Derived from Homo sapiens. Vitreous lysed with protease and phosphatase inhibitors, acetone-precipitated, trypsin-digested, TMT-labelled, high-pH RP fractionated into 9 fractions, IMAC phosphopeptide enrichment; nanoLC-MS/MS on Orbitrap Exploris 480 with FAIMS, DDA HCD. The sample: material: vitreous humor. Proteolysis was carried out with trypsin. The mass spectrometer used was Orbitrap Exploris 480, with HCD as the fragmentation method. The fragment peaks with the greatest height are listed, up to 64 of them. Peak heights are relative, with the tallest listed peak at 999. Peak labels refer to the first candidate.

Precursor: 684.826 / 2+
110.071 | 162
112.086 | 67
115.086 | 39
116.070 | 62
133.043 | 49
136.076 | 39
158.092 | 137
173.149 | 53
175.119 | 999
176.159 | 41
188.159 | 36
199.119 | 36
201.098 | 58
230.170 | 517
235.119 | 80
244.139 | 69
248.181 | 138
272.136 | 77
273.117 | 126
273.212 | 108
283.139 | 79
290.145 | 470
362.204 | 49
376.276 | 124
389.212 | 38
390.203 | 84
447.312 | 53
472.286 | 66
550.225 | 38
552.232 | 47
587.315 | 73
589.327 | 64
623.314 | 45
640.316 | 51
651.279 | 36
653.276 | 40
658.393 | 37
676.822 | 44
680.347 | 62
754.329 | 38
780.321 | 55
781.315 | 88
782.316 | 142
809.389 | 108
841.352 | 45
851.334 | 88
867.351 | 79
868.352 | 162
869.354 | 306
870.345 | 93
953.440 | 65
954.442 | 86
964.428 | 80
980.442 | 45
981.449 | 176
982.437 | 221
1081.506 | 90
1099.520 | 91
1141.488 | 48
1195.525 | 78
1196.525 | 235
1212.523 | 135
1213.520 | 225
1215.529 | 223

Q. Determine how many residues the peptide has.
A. 9 residues.

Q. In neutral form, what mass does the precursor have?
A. 1367.637 Da, obtained as 2 × (m/z − 1.00728).

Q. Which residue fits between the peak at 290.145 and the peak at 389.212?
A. Measured gap 99.067 versus residue mass 99.068: a match to valine (V).

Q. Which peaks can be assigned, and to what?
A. immonium R-NH3 = 112.086; immonium C(cam) = 133.043; y1-NH3 = 158.092; y1 = 175.119; whole tag = 230.170; y2-H2O = 272.136; y2-NH3 = 273.117; y2 = 290.145; a1 = 362.204; y3 = 389.212; b1 = 390.203; b2 = 550.225; y5 = 589.327; b3 = 651.279; b4 = 780.321; b5 = 867.351; b6 = 980.442

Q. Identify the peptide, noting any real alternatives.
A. (+229.16)-C(+57.02)C(+57.02)TESLVN(+0.98)R (99%)

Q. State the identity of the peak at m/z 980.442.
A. It is b6 at m/z 980.442: the first 6 residues (CCTESL), charge 1+.

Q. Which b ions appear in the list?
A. b1, b2, b3, b4, b5 and b6.

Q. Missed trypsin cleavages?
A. None were missed.